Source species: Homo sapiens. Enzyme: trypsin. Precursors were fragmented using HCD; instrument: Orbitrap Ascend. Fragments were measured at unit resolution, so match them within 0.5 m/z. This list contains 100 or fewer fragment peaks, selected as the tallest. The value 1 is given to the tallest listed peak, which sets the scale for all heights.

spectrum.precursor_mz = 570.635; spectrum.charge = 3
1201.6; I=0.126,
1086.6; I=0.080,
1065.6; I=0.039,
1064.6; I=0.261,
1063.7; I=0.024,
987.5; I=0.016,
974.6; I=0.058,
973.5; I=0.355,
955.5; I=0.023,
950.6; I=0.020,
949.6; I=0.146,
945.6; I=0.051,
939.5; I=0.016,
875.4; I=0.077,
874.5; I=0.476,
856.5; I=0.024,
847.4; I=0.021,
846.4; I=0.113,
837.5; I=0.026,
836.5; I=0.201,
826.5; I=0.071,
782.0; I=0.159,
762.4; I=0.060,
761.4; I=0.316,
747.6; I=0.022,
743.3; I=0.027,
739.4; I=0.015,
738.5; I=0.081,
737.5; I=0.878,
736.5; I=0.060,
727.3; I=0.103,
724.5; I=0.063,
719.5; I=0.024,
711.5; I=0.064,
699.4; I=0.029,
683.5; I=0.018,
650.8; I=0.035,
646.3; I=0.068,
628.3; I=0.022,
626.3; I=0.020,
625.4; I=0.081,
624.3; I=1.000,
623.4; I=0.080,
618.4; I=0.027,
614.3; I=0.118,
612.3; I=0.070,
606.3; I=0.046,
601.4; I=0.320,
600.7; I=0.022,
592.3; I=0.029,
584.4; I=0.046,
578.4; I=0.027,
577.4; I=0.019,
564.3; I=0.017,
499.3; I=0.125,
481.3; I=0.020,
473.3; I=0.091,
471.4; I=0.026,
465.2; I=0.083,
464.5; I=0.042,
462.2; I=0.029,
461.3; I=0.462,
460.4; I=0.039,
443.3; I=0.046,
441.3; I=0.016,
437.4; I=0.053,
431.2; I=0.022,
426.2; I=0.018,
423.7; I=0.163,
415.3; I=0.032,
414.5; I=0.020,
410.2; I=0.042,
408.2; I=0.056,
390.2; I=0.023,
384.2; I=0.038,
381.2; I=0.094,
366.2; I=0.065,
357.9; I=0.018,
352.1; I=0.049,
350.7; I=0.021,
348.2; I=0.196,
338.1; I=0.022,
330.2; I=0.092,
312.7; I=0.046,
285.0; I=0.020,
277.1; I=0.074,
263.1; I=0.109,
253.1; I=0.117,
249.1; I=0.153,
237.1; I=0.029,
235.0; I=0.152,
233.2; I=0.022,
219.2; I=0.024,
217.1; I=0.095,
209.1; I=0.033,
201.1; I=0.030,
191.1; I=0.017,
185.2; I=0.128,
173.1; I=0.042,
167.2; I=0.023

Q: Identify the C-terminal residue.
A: R, that is, arginine.

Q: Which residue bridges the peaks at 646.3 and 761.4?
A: A gap of 115.1 fits aspartate (D), residue mass 115.0.

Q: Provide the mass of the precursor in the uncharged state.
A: Computed: 1708.883 Da. Method: (m/z − 1.00728) × 3.

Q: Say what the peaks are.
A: 185.2 [y1], 348.2 [y2], 461.3 [y3], 624.3 [y4], 312.7 [y4++], 737.5 [y5], 836.5 [y6], 949.6 [y7], 1064.6 [y8], 1201.6 [y9], 601.4 [y9++], 724.5 [y11++], 782.0 [y12++], 263.1 [b2], 410.2 [b3], 646.3 [b5], 761.4 [b6], 381.2 [b6++], 874.5 [b7], 973.5 [b8], 1086.6 [b9], 167.2 [y1-H2O], 330.2 [y2-H2O], 443.3 [y3-H2O], 606.3 [y4-H2O], 719.5 [y5-H2O], 628.3 [b5-H2O], 743.3 [b6-H2O], 955.5 [b8-H2O], 235.0 [a2], 481.3 [a4], 618.4 [a5], 462.2 [y3 isotope], 738.5 [y5 isotope], 762.4 [b6 isotope], 837.5 [y6 isotope], 875.4 [b7 isotope], 950.6 [y7 isotope], 974.6 [b8 isotope], 1065.6 [y8 isotope]

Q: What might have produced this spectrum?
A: FDFVHDLVLYLYR(+10.01) [99%]

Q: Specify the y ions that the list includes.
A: y1, y2, y3, y4, y5, y6, y7, y8, y9, y11 and y12.